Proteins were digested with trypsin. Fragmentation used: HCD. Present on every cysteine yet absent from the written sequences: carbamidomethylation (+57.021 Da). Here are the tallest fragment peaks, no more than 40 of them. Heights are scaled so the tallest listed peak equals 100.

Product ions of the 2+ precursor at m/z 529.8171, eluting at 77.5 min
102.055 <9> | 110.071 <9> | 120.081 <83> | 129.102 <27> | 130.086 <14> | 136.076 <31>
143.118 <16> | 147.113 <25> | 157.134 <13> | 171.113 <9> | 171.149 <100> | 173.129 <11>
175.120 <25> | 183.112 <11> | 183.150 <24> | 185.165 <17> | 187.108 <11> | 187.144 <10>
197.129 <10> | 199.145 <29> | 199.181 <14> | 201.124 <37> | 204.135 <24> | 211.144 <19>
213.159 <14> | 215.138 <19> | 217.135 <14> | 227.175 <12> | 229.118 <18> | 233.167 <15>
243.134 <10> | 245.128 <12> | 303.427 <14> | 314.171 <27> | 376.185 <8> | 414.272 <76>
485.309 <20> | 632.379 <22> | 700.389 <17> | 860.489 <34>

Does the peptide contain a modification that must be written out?
No.

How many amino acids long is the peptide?
10 residues.

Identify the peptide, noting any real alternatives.
VVDLFAPIGK
Match confidence: very high
Also possible: none found

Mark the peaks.
120.081 immonium F, 129.102 y1-H2O, 130.086 y1-NH3, 143.118 int IG-CO, 147.113 y1, 171.113 int IG, 171.149 a2, 183.150 int PI-CO, 187.108 y2-NH3, 199.145 b2, 201.124 int DL-CO, 204.135 y2, 211.144 int PI, 229.118 int DL, 314.171 b3, 376.185 int DLF, 414.272 y4, 485.309 y5, 632.379 y6, 860.489 y8

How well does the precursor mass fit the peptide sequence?
A theoretical m/z of 529.8159 puts the error at +2.3 ppm.